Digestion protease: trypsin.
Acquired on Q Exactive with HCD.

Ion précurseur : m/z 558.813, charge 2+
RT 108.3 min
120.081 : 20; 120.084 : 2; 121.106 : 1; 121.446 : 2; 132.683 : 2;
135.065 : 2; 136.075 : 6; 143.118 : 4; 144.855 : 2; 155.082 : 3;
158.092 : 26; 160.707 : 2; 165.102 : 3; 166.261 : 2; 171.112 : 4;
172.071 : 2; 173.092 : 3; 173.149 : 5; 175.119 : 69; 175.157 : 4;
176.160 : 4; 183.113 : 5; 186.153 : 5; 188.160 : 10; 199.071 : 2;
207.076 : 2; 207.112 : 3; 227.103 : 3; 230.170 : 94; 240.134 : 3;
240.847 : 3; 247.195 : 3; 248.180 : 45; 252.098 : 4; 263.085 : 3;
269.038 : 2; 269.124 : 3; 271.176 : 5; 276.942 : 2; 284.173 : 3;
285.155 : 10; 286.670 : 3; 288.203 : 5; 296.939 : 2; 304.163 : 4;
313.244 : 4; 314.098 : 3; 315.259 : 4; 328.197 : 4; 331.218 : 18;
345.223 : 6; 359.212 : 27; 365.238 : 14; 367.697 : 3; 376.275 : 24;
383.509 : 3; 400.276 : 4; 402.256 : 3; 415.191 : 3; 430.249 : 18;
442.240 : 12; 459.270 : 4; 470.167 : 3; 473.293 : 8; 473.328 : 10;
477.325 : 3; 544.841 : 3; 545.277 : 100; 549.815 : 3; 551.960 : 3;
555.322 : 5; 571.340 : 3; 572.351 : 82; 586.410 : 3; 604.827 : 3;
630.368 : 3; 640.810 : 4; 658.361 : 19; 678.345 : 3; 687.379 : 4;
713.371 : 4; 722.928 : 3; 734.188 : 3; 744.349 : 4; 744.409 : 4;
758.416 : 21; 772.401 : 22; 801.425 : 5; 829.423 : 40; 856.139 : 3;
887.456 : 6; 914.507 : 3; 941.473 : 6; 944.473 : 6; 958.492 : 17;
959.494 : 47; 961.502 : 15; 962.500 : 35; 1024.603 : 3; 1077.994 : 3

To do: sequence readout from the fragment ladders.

Charge 2+ and m/z 558.813 put the neutral mass of the precursor at 1115.611 Da.

Start at 19.018 (water plus a proton) and follow the y series from the C-terminus:
y1 175.119: +156.101 = R
y2 288.203: +113.084 = L/I
y3 345.223: +57.020 = G
y4 459.270: +114.047 = N
y5 572.351: +113.081 = L/I
y6 687.379: +115.028 = D
y7 758.416: +71.037 = A
What is left from the last y ion to MH+: 358.20 = E with the terminal +229.16

Series: b; read from: N-terminus; start: a proton (1.007):
b1 359.212: +358.205 = E with the terminal +229.16
b2 430.249: +71.037 = A
b3 545.277: +115.028 = D
b4 658.361: +113.084 = L/I
b5 772.401: +114.040 = N
b6 829.423: +57.022 = G
Spacing between the final b ion and MH+ minus water: 269.19 = a gap that could be L/I + R

The matching sequence is (+229.16)-EADINGLR, which has a calculated mass of 1115.614 Da. Telling L from I takes more than these masses.

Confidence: 85%
Alternative assignments: (+229.16)-EADLNGLR (prob. 10%)
Fragment matches, taking the likeliest candidate: y1 175.119; y2 288.203; y3 345.223; y4 459.270; y5 572.351; y6 687.379; y7 758.416; b1 359.212; b2 430.249; b3 545.277; b4 658.361; b5 772.401; b6 829.423; y1-NH3 158.092; y2-NH3 271.176; y3-NH3 328.197; y4-NH3 442.240; y5-NH3 555.322; a1 331.218; a2 402.256; a4 630.368; a5 744.409; a6 801.425; internal GL-CO 143.118; internal GL 171.112; internal NG 172.071; internal ING 285.155; cleaved tag 230.170